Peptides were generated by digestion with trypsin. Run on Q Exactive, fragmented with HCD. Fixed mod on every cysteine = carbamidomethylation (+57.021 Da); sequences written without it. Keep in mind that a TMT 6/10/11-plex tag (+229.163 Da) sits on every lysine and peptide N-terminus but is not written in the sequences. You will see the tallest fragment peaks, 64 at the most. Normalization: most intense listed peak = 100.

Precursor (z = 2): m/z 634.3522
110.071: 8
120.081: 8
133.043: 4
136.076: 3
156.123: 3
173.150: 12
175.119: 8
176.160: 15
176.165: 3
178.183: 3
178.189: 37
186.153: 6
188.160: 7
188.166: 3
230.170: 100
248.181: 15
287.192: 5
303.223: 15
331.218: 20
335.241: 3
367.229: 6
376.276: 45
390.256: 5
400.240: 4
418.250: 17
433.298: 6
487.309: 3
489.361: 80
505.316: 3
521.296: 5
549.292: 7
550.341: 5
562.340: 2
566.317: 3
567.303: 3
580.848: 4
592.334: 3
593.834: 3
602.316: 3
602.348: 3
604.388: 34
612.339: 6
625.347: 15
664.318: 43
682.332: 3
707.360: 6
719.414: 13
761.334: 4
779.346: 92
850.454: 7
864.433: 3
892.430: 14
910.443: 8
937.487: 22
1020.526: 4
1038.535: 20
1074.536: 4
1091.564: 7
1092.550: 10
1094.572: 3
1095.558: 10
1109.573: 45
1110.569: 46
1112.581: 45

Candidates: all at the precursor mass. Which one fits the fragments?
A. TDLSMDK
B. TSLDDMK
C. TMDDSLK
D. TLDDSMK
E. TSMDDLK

Candidate E.

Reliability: secure
Matched peaks:
  376.276 y(1)
  489.361 y(2)
  604.388 y(3)
  719.414 y(4)
  850.454 y(5)
  937.487 y(6)
  331.218 b(1)
  418.250 b(2)
  549.292 b(3)
  664.318 b(4)
  779.346 b(5)
  892.430 b(6)
  400.240 b(2)-H2O
  761.334 b(5)-H2O
  303.223 a(1)
  390.256 a(2)
  521.296 a(3)
  864.433 a(6)
  625.347 p-H2O^2+
  230.170 tag ion